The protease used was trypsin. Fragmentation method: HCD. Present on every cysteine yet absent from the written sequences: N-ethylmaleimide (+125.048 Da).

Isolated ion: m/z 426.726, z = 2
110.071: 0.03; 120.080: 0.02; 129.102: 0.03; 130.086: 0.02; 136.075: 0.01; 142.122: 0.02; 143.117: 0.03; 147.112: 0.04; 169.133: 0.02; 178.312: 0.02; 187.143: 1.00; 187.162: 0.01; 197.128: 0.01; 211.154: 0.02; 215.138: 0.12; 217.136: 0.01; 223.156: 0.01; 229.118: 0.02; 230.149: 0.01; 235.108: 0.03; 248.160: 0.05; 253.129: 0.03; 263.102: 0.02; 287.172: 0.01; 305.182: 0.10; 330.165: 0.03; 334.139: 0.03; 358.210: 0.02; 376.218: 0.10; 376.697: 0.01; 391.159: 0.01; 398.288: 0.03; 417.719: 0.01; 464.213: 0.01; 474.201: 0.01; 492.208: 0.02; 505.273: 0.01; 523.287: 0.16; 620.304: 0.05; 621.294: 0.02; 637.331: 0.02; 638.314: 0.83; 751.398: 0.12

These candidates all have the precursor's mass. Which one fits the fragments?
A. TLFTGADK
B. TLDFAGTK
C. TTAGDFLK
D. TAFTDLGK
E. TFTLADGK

Option B. b and y ions matched: 4 for A, 9 for B, 2 for C, 2 for D and 2 for E.

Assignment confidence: 0.99
Peak labels: y1 = 147.11 | y2 = 248.16 | y3 = 305.18 | y4 = 376.22 | y5 = 523.29 | y6 = 638.31 | y7 = 751.40 | b2 = 215.14 | b3 = 330.17 | y1-H2O = 129.10 | y1-NH3 = 130.09 | y2-H2O = 230.15 | y3-H2O = 287.17 | y4-H2O = 358.21 | y5-H2O = 505.27 | y6-H2O = 620.30 | b2-H2O = 197.13 | a2 = 187.14 | p-H2O++ = 417.72 | internal LD = 229.12 | internal DF-CO = 235.11 | internal DF = 263.10 | internal DFA = 334.14 | internal DFAG = 391.16 | immonium F = 120.08